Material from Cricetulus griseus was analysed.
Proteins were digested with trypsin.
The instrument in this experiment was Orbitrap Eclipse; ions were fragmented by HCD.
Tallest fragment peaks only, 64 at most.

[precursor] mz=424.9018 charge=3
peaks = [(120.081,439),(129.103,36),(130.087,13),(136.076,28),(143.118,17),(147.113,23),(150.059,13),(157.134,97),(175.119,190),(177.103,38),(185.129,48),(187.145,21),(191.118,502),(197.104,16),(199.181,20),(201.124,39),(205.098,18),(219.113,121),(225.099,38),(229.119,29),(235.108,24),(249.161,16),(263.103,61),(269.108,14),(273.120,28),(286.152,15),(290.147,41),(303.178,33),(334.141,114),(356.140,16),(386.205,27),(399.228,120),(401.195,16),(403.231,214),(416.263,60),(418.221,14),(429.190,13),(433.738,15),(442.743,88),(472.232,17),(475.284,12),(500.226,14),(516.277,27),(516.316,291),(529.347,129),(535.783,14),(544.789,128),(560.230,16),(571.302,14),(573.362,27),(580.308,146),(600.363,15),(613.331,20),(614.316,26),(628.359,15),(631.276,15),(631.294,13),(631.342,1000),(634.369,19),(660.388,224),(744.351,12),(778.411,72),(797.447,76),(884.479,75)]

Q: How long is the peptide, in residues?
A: Its length is 11 residues.

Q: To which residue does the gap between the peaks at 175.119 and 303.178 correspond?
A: Between the peaks lies a gap of 128.059, matching glutamine (Q), for which the residue mass is 128.059.

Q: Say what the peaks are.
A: imm. F at 120.081; a2 at 157.134; y1 at 175.119; b2 at 185.129; y2-NH3 at 286.152; y2 at 303.178; internal-SHM at 356.140; y6++ at 399.228; y3 at 416.263; internal-GFSH at 429.190; y7-H2O++ at 433.738; y7++ at 442.743; y8++ at 516.277; y4 at 529.347; y9-H2O++ at 535.783; y9++ at 544.789; y10-H2O++ at 571.302; y10++ at 580.308; y5 at 660.388; b7 at 744.351; y6 at 797.447; y7 at 884.479

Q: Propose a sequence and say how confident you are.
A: LAGFSHMLIQR
Confidence: 99%
Probably mixed in: AFDIIDR/2 at m/z 425.23, with b2 at 219.113; y2 at 290.147; b3 at 334.141; y3 at 403.231; y4 at 516.316; y5 at 631.342; y6 at 778.411